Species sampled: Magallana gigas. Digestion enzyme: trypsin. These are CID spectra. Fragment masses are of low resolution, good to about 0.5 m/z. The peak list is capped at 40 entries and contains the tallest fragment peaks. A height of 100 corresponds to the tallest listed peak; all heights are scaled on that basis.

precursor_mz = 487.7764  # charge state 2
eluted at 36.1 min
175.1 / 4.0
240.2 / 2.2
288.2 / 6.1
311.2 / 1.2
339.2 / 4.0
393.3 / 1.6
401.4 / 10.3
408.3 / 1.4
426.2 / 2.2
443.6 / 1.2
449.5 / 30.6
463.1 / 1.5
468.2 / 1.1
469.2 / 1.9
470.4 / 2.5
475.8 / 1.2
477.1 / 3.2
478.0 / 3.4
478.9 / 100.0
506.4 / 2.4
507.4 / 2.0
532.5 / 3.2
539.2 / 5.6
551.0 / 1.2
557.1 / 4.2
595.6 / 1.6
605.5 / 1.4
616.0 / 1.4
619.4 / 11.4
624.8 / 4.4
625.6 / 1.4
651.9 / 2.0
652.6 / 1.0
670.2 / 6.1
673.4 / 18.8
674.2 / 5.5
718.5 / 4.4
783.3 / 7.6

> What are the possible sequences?
1. QQVSMLIR	0.99

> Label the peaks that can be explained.
p-18(2+): 478.9
y5: 619.4
y3: 401.4
y2: 288.2
y6: 718.5
b3-17: 339.2
y1: 175.1
y4: 532.5
b2-17: 240.2
b4-17: 426.2

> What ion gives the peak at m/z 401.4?
m/z 401.4 is assigned as y3, that is, the last 3 residues (LIR), charge 1+.

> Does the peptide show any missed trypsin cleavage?
None present.